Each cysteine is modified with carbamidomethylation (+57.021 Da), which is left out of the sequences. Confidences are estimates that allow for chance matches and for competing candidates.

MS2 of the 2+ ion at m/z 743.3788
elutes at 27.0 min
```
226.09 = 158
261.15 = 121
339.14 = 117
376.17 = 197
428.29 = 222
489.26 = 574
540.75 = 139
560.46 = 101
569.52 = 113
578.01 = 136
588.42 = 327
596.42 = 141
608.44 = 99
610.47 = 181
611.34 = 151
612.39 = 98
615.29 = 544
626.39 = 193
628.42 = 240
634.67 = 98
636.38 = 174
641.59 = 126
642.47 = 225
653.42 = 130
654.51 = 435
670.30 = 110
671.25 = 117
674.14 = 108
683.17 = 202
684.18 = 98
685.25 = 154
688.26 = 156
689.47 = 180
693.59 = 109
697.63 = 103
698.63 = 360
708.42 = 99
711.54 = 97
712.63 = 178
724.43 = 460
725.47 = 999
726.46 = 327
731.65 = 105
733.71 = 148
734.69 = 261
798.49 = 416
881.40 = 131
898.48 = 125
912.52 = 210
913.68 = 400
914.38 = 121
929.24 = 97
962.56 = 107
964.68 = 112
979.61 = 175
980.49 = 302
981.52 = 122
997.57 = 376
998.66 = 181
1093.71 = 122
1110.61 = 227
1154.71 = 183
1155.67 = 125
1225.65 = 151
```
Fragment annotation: 261.15 = y2+ +KN, 376.17 = y3+ +D, 489.26 = y4+ +L, 588.42 = y5+ +V, 798.49 = y7+ +PL, 912.52 = y8+ +N, 1154.71 = y10+ +NQ, 578.01 = y10++, 642.47 = y11++ +E, 688.26 = b6+, 898.48 = b8+ +PL, 997.57 = b9+ +V, 1110.61 = b10+ +L, 1225.65 = b11+ +D, 428.29 = b4-H2O+, 670.30 = b6-H2O+, 671.25 = b6-NH3+, 881.40 = b8-NH3+, 980.49 = b9-NH3+, 734.69 = prec-H2O++, 981.52 = b9-NH3+ isotope, 998.66 = b9+ isotope, 1155.67 = y10+ isotope
Candidates: {"TTENQNPLVLDKN": "near certain, 99%"}
Mods: none; Molecular formula: C62H104N18O24; Theoretical neutral mass: 1484.7471 Da; Mass error: -2.7 ppm; Explained intensity: 38%; Cleavages seen: 8 of 12; Precursor neutral mass: 1484.743 Da; Termini: one end was not made by the enzyme; Residues whose order the peaks leave open: N4-Q5, P7-L8, K12-N13

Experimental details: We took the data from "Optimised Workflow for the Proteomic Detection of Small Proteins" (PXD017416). Sampled organism(s): Bacillus subtilis subsp. subtilis str. 168. Recorded for this sample: strain: 168 trp+; material: cells (intracellular proteins); extract: Arg-C digest; method: LTQ Orbitrap Elite, CID. Fragmentation was done with CID. Fragment tolerance: 0.5 m/z.